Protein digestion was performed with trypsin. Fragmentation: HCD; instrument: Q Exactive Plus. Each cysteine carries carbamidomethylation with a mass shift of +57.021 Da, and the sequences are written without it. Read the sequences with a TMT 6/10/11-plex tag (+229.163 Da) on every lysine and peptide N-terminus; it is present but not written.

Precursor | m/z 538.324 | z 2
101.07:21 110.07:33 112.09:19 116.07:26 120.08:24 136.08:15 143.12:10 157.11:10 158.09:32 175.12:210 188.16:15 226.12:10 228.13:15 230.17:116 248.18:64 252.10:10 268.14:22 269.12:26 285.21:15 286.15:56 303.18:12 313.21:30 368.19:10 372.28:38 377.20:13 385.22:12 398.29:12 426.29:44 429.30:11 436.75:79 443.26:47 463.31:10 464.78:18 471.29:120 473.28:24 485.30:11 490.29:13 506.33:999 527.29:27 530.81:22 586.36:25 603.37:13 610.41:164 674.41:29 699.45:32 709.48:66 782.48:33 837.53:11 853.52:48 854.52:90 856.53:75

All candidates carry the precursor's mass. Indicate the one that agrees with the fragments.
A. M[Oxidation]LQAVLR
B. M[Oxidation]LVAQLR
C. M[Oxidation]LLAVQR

Which one? C, M[Oxidation]LLAVQR. The b and y ions that match come to 5 for A, 5 for B and 9 for C.

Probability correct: 99%
Explained peaks:
| m/z | ion |
|---|---|
| 101.07 | Q immonium |
| 112.09 | R-NH3 immonium |
| 157.11 | y1-H2O |
| 158.09 | y1-NH3 |
| 175.12 | y1 |
| 230.17 | whole tag |
| 286.15 | y2-NH3 |
| 303.18 | y2 |
| 377.20 | b1 |
| 385.22 | y3-NH3 |
| 426.29 | b2-CH4SO |
| 473.28 | y4 |
| 490.29 | b2 |
| 506.33 | parent-CH4SO 2+ |
| 586.36 | y5 |
| 603.37 | b3 |
| 610.41 | b4-CH4SO |
| 674.41 | b4 |
| 699.45 | y6 |
| 709.48 | b5-CH4SO |
| 837.53 | b6-CH4SO |